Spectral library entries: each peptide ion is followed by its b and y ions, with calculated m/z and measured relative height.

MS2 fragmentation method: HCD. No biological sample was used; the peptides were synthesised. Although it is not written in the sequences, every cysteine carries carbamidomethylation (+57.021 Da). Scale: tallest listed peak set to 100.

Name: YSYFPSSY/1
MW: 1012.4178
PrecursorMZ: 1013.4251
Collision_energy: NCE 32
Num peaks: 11
182.081 16 y1
251.103 49 b2
269.113 36 y2
356.145 19 y3
414.166 14 b3
453.198 100 y4
561.234 2 b4
600.266 14 y5
658.287 1 b5
745.319 1 b6
832.351 1 b7

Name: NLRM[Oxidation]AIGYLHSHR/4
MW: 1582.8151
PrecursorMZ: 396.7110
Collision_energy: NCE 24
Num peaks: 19
175.119 12 y1
228.134 2 b2
266.139 2 b4^2
268.638 18 y4^2
301.658 5 b5^2
325.180 15 y5^2
358.200 2 b6^2
399.210 23 y3
406.712 7 y6^2
435.222 100 y7^2
452.903 29 y11^3
490.598 25 y12^3
491.764 15 y8^2
527.283 5 y9^2
536.269 27 y4
593.313 2 b10^2
602.308 16 b5
649.353 11 y5
869.438 5 y7

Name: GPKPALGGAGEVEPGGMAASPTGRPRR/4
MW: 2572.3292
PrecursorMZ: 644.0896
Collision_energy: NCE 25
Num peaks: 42
155.081 2 b2
175.119 3 y1
283.176 6 b3
339.700 1 b8^2
375.219 1 b9^2
403.730 2 b10^2
420.252 1 y7^2
438.567 1 y13^3
451.266 2 b5
463.768 1 y8^2
468.251 10 b11^2
470.918 74 y14^3
499.286 3 y9^2
513.932 4 y15^3
517.785 7 b12^2
534.805 6 y10^2
546.955 1 y16^3
564.350 4 b6
582.306 13 b13^2
589.969 1 y17^3
608.976 2 y18^3
628.836 6 y12^2
630.833 1 b14^2
632.655 1 y19^3
651.662 1 y20^3
657.346 9 y13^2
659.344 1 b15^2
670.669 1 y21^3
678.393 2 b8
705.873 100 y14^2
708.364 1 y22^3
749.430 4 b9
753.375 1 b17^2
764.394 3 y24^3
770.394 20 y15^2
806.452 2 b10
819.928 7 y16^2
884.450 1 y17^2
912.960 2 y18^2
935.495 7 b11
1034.563 4 b12
1163.605 11 b13

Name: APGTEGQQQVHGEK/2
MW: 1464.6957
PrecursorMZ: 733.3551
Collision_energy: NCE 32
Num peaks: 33
147.113 7 y1
169.097 14 b2
226.119 5 b3
276.155 4 y2
327.166 7 b4
333.177 39 y3
456.209 9 b5
470.236 41 y4
505.754 3 y9^2
513.230 1 b6
567.270 3 b11^2
569.304 12 y5
570.276 5 y10^2
595.781 4 b12^2
620.799 7 y11^2
641.289 5 b7
649.310 12 y12^2
660.302 9 b13^2
697.363 9 y6
697.837 100 y13^2
769.348 4 b8
825.421 10 y7
897.406 5 b9
953.480 5 y8
996.474 10 b10
1010.501 38 y9
1133.533 9 b11
1139.544 20 y10
1190.555 1 b12
1240.592 7 y11
1297.613 27 y12
1319.597 2 b13
1394.666 1 y13

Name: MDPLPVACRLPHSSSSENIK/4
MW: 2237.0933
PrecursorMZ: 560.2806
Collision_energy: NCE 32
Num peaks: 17
147.113 14 y1
247.075 19 b2
260.197 2 y2
344.127 2 b3
374.240 2 y3
562.286 5 y15^3
594.637 100 y16^3
632.332 12 y17^3
664.683 8 y18^3
677.346 6 y6
703.025 3 y19^3
757.873 3 y13^2
764.378 6 y7
793.391 24 y14^2
842.925 8 y15^2
851.411 10 y8
891.452 62 y16^2

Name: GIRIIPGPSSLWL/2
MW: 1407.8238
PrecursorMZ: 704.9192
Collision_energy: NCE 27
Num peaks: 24
132.102 1 y1
318.181 45 y2
327.214 3 b3
402.758 4 b8^2
431.265 2 y3
440.298 5 b4
446.274 4 b9^2
489.790 11 b10^2
518.297 1 y4
546.332 11 b11^2
553.382 86 b5
639.372 38 b12^2
650.435 2 b6
702.382 3 y6
707.456 7 b7
759.404 1 y7
804.509 1 b8
856.456 49 y8
891.541 5 b9
969.540 2 y9
978.573 17 b10
1091.657 100 b11
1238.726 1 y11
1277.736 2 b12

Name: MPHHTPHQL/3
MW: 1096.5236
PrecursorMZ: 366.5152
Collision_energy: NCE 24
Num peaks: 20
132.102 3 y1
229.101 1 b2
247.640 1 y4^2
252.113 1 b4^2
260.160 7 y2
298.164 2 y5^2
302.637 2 b5^2
366.159 3 b3
366.693 5 y6^2
397.219 7 y3
419.693 7 b7^2
435.222 24 y7^2
483.749 100 y8^2
494.272 19 y4
503.218 2 b4
595.320 6 y5
604.266 1 b5
732.379 19 y6
838.378 1 b7
869.438 2 y7

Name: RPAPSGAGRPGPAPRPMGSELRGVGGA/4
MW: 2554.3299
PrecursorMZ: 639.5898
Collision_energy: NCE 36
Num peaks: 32
147.076 3 y2
204.098 3 y3
254.161 1 b2
325.198 2 b3
347.685 1 b8^2
425.736 19 b9^2
475.932 7 b15^3
502.773 3 b11^2
517.940 3 y16^3
551.299 2 b12^2
565.785 2 y12^2
566.305 6 b6
569.298 3 y18^3
586.818 12 b13^2
629.373 7 y7
635.344 39 b14^2
637.342 4 b7
640.339 100 y20^3
642.995 4 b20^3
692.362 4 y14^2
694.363 6 b8
712.036 2 y23^3
744.387 10 y24^3
758.416 1 y8
768.066 5 y25^3
776.407 6 y16^2
800.417 24 y26^3
804.917 8 y17^2
853.444 35 y18^2
902.469 7 y10
1033.510 2 y11
1130.562 11 y12

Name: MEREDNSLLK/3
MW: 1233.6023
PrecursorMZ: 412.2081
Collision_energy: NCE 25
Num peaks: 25
147.113 23 y1
187.144 1 y3^2
209.099 1 b3^2
230.660 1 y4^2
260.197 17 y2
261.090 3 b2
273.621 1 b4^2
331.134 3 b5^2
345.195 1 y6^2
373.281 6 y3
388.156 3 b6^2
409.716 1 y7^2
417.191 1 b3
431.672 3 b7^2
460.313 10 y4
487.767 20 y8^2
546.234 1 b4
552.288 100 y9^2
574.356 4 y5
661.261 3 b5
689.383 1 y6
775.304 2 b6
818.425 1 y7
862.336 3 b7
975.420 2 b8

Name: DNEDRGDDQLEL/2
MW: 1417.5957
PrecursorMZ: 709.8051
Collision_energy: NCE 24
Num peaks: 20
132.102 10 y1
230.077 10 b2
261.145 30 y2
359.120 4 b3
374.229 9 y3
459.165 3 b8^2
502.287 2 y4
523.195 46 b9^2
579.737 55 b10^2
630.248 12 b5
644.258 47 b11^2
687.269 2 b6
802.296 8 b7
917.323 15 b8
945.464 2 y8
1045.382 89 b9
1060.491 5 y9
1158.466 100 b10
1189.533 4 y10
1287.508 16 b11